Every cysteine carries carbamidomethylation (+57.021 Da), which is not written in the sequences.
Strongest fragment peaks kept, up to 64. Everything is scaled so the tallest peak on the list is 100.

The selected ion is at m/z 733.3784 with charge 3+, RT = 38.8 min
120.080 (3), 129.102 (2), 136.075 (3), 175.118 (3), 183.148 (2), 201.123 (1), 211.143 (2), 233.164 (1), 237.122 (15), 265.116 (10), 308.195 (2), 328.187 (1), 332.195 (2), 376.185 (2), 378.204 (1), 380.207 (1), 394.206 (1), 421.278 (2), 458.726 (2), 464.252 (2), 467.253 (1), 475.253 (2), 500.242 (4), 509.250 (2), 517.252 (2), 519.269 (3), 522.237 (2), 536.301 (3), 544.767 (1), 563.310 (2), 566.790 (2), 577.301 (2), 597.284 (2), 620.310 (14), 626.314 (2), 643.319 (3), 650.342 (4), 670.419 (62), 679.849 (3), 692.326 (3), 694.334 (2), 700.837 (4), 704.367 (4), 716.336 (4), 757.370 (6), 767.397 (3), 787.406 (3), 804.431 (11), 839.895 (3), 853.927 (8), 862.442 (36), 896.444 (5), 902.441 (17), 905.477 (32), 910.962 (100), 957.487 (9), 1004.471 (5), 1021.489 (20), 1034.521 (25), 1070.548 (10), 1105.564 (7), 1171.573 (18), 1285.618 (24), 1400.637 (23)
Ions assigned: 175.118 y1+ +R, 519.269 y5+, 620.310 y6+ +T, 804.431 y8+ +AI, 905.477 y9+ +T, 1034.521 y10+ +E, 1171.573 y11+ +H, 1285.618 y12+ +N, 643.319 y12++, 1400.637 y13+ +D, 700.837 y13++, 757.370 y14++ +I, 862.442 y16++ +PI, 910.962 y17++ +P, 265.116 b2+ +TY, 378.204 b3+ +L, 475.253 b4+ +P, 787.406 y8-NH3+, 394.206 y8-NH3++, 509.250 y10-NH3++, 577.301 y11-H2O++, 692.326 y13-NH3++, 853.927 y16-NH3++, 902.441 y17-NH3++, 237.122 a2+, 183.148 internal LP-CO, 211.143 internal LP, 308.195 internal LPP, 421.278 internal LPPI, 536.301 internal PPIID, 650.342 internal PPIIDN, 136.075 imm Y
Best match: TYLPPIIDNHETAITMAAAR (confident)
Modified residues: none
Monoisotopic mass: 2197.1201 Da
Mass error: -3.1 ppm
Intensity explained: 69%
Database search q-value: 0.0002
Order not fixed by the main ion series: T1-Y2, P5-I6, A13-I14, M16-A19

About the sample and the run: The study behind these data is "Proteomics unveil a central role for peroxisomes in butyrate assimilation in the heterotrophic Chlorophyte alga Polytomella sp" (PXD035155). The sample was prepared from Polytomella sp. SAG 198.80. Sample details: strain: SAG 198.80; material: cells; medium: HAP medium with acetate (1 gC/L); time: exponential growth phase. Enzymatic digestion was performed using trypsin. Data were collected on Q Exactive HF.